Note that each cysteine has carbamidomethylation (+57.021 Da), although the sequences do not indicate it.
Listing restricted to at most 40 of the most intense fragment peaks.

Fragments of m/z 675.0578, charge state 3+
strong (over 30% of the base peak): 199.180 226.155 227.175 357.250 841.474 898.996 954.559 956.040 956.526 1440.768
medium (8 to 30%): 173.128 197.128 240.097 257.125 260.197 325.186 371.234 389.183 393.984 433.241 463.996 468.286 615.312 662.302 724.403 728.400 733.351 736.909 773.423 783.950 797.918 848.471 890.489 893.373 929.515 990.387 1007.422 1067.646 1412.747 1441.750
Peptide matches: {"LLTEIRDLLSQQQQPKL": "confident, 99%"}
PTMs: none
Formula: C89H155N25O28
Explained intensity: 57%
Bond coverage: 8 of 16
Order not shown by the fragments: I5-D7, S10-Q14, K16-L17
Fragment matches:
a2+	199.180
int PK	226.155
b2+	227.175
int QQ	257.125
y2+	260.197
y3+	357.250
y4-NH3+	468.286
y6-NH3+	724.403
y13++	783.950
b7+	841.474
y14++	848.471
y15-NH3++	890.489
y15++	898.996
b8+	954.559
b9+	1067.646

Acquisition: Digestion of the proteins employed trypsin. Instrument and fragmentation method: Q Exactive HF, HCD.